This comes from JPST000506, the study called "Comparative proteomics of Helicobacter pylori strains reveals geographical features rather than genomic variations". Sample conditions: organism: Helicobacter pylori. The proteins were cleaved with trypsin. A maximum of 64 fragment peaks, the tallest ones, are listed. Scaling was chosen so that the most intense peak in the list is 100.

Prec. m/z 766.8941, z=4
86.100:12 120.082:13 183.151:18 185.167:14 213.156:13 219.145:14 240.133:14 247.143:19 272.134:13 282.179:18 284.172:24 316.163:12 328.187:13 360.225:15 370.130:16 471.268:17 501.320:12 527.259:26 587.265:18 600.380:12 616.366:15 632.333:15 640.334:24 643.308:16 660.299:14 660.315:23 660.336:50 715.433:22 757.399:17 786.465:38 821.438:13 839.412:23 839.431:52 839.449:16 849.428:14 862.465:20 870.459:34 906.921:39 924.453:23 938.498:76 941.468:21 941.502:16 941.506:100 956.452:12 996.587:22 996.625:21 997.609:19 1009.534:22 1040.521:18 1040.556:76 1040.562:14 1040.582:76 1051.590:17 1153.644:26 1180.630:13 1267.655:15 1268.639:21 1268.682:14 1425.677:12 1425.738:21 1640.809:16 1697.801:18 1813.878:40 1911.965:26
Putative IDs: {"APYTNLPIAVLVNGGSASASEIVAGALQDHK with an M+1 precursor": 0.90}
Calculated mass: 3062.6037 Da
Backbone bonds with an ion: 17 of 30
Neutral mass: 3063.547 Da (M+1 peak)
Order not fixed by the main ion series: A1-L6, V12-N13, G15-A17, S18-A19, A24-A26, Q28-D29, H30-K31
Fragment matches: 282.179 int(PIA) | 284.172 y2 | 527.259 y4 | 640.334 y5 | 643.308 b6-NH3 | 660.336 b6 | 757.399 b7 | 821.438 y8-H2O | 839.431 y8 | 849.428 y18 2+ | 870.459 b8 | 938.498 y9 | 941.506 b9 | 1040.582 b10 | 1051.590 y10 | 1153.644 b11 | 1180.630 y11 | 1267.655 y12 | 1425.738 y14 | 1640.809 y17